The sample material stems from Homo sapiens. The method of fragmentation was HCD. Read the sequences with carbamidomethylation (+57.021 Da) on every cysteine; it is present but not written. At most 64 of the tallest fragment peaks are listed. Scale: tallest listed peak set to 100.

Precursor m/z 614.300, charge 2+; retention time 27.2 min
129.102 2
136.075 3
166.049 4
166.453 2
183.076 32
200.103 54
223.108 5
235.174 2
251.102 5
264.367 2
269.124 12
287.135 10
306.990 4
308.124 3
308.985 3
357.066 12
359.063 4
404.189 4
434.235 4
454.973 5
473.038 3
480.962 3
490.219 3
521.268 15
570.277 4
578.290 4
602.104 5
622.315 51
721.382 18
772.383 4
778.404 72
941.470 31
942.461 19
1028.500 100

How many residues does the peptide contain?
The peptide has 12 residues.

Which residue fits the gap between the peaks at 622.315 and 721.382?
Delta = 99.067; match: valine (V) (residue mass 99.068).

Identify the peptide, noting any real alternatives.
1. AQSYGVTSSTAR: 99%

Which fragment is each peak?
{"136.075": "imm. Y", "183.076": "b2-NH3", "200.103": "b2", "223.108": "int SY-CO", "251.102": "int SY", "269.124": "b3-H2O", "287.135": "b3", "308.124": "int SYG", "434.235": "y4", "521.268": "y5", "622.315": "y6", "721.382": "y7", "778.404": "y8", "941.470": "y9", "1028.500": "y10"}

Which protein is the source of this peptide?
Nuclear pore complex protein Nup153 (NUP153, P49790), residues 298 to 309.

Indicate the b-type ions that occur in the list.
b2 and b3.